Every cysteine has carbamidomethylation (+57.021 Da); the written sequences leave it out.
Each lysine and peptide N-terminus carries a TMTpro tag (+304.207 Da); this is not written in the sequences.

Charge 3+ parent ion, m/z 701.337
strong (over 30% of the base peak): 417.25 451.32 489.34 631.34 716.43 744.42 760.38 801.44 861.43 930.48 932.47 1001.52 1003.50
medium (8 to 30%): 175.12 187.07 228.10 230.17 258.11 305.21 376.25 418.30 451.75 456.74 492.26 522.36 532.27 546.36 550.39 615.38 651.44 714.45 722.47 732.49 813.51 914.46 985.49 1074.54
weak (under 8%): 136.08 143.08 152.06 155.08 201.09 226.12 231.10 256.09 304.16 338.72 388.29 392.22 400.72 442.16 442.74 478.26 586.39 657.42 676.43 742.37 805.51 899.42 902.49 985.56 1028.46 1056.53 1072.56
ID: ALGS[+79.9663]EGEAAATEVDLER
Probability correct: 99%
Theoretical neutral mass: 2100.9901 Da
Explained intensity: 72%
Cleavages seen: 14 of 16
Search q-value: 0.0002
Protein: STE20-like serine/threonine-protein kinase (Slk, O54988)
Location: 663-679
Measured neutral mass: 2100.989 Da
Order taken from the database: S4-G6
Peak identities: 143.08: AA internal, 175.12: y1, 187.07: EG internal, 201.09: EA internal, 231.10: TE internal, 258.11: GEA internal, 304.16: y2, 305.21: cleaved tag, 376.25: b1, 417.25: y3, 489.34: b2, 532.27: y4, 546.36: b3, 615.38: b4-H3PO4, 631.34: y5, 742.37: y6-H2O, 744.42: b5-H3PO4, 760.38: y6, 801.44: b6-H3PO4, 861.43: y7, 899.42: b6, 914.46: y8-H2O, 930.48: b7-H3PO4, 932.47: y8, 985.49: y9-H2O, 1001.52: b8-H3PO4, 1003.50: y9, 1028.46: b7, 1056.53: y10-H2O, 1072.56: b9-H3PO4, 1074.54: y10

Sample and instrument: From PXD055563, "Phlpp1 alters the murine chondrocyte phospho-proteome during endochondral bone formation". Organism(s): Mus musculus. Digestion: trypsin. Source instrument: Orbitrap Fusion Lumos.